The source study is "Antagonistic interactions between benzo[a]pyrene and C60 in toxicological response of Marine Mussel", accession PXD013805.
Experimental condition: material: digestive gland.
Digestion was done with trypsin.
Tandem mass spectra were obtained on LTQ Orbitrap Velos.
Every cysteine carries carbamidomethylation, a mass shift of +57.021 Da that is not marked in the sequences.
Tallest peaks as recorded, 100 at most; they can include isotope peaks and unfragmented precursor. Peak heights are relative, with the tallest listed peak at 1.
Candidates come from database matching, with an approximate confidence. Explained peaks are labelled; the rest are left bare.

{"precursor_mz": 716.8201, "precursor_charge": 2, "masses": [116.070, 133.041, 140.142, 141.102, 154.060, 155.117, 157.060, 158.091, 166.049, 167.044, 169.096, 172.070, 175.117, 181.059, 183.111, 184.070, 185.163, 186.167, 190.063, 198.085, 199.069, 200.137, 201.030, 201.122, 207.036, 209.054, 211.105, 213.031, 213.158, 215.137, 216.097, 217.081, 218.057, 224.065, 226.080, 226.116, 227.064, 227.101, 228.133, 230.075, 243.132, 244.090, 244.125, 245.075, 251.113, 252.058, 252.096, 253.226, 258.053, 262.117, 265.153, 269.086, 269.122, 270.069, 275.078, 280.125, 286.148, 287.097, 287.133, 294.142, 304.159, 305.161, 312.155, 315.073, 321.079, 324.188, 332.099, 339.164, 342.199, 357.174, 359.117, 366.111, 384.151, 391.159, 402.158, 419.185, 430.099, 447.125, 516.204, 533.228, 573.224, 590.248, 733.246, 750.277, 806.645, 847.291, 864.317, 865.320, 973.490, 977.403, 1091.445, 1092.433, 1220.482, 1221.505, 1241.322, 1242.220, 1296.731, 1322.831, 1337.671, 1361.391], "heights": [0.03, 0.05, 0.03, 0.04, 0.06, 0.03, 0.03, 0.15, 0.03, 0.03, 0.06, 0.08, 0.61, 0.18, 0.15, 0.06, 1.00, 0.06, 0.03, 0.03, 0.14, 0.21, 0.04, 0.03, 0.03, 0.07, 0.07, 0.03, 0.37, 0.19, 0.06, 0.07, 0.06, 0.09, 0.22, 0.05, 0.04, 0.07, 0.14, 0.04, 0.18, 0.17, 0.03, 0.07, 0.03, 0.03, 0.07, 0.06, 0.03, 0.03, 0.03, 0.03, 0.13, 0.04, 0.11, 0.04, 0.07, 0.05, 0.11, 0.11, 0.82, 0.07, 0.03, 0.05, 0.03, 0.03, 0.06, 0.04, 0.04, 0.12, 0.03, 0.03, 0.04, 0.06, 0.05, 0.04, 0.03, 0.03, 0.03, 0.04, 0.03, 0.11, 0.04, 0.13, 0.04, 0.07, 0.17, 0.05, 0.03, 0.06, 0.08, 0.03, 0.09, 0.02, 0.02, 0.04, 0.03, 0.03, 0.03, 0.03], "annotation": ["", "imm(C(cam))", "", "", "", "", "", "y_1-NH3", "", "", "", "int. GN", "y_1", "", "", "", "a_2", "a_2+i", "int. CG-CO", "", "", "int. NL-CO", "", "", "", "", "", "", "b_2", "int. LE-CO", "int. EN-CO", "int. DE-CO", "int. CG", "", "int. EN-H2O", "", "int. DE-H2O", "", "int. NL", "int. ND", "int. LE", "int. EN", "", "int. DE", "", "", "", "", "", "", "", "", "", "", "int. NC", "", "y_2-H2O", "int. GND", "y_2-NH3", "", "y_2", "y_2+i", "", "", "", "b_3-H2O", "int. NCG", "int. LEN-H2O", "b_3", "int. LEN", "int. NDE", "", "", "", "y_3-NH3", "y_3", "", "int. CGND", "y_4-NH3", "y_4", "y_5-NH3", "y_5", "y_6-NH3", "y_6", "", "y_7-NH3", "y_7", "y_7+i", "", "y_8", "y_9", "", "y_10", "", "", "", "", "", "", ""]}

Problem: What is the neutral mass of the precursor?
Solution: Using (m/z − 1.00728) × 2, the mass is 1431.626 Da.

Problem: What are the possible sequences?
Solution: VLENLNCGNDER, probability 90%